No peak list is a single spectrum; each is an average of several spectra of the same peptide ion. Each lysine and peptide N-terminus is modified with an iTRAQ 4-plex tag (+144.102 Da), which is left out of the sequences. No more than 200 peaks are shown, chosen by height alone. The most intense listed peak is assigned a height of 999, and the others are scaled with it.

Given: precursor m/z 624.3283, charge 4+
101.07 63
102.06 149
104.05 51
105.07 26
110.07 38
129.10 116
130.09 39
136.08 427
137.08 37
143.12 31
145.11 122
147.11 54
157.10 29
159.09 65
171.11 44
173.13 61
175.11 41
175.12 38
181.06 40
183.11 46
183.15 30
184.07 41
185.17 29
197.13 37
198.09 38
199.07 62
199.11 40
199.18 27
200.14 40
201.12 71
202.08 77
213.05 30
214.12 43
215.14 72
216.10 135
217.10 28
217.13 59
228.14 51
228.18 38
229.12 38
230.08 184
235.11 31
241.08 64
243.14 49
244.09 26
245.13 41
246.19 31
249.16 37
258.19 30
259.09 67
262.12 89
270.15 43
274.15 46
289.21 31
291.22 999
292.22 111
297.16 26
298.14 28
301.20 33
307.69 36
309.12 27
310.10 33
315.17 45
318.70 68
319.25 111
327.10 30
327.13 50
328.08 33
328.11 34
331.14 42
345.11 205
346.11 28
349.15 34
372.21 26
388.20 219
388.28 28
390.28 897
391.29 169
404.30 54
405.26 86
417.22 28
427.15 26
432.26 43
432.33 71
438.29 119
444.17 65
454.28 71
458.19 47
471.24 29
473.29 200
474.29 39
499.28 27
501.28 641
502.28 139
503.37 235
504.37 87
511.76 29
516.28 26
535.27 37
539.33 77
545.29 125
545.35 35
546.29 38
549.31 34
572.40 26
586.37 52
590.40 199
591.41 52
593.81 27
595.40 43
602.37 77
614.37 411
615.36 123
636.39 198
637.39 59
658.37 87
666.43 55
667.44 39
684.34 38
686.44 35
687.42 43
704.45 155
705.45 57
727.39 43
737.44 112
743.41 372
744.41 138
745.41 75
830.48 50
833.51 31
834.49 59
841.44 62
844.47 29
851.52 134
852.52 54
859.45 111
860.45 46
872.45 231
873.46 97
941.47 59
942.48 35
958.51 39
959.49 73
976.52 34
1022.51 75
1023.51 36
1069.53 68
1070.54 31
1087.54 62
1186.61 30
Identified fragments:
101.07 immonium Q
102.06 immonium E
145.11 intact tag
173.13 internal-SL-CO
183.11 internal-SL-H2O
184.07 internal-NS-H2O
198.09 internal-SQ-H2O
200.14 internal-NI-CO
201.12 internal-SL
202.08 internal-NS
214.12 internal-VN
215.14 internal-LE-CO
216.10 internal-SQ
217.10 internal-SQ 13C
228.14 internal-NI
229.12 internal-DI
230.08 internal-ND
241.08 internal-EE-H2O
243.14 internal-LE
259.09 internal-EE
262.12 internal-FN
274.15 b1
291.22 y1
292.22 y1 13C
297.16 internal-SQV-H2O
315.17 internal-SQV
331.14 internal-FNS-H2O
345.11 internal-NDD
346.11 internal-NDD 13C
349.15 internal-FNS
388.20 b2
390.28 y2
391.29 y2 13C
444.17 internal-VNDD
458.19 internal-NDDI
473.29 a3
474.29 a3 13C
501.28 b3
502.28 b3 13C
503.37 y3
504.37 y3 13C
572.40 y4-H2O
586.37 a4
590.40 y4
591.41 y4 13C
614.37 b4
615.36 b4 13C
686.44 y5-H2O
687.42 y5-NH3
704.45 y5
705.45 y5 13C
743.41 b5
744.41 b5 13C
745.41 b5 13C2
833.51 y6-H2O
834.49 y6-NH3
844.47 a6
851.52 y6
852.52 y6 13C
872.45 b6
873.46 b6 13C
941.47 b7-H2O
942.48 b7-H2O 13C
959.49 b7
1069.53 b8-H2O
1070.54 b8-H2O 13C
1087.54 b8
1186.61 b9
Proposed peptide: ENILEESQVNDDIFNSLVK
Estimated probability: 0.99
PTMs: only the fixed ones; Formula: C103[13C]6H176N26[15N]2O38; Order not shown by the fragments: N10-I13

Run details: Species: Plasmodium falciparum. Fragmentation method: HCD.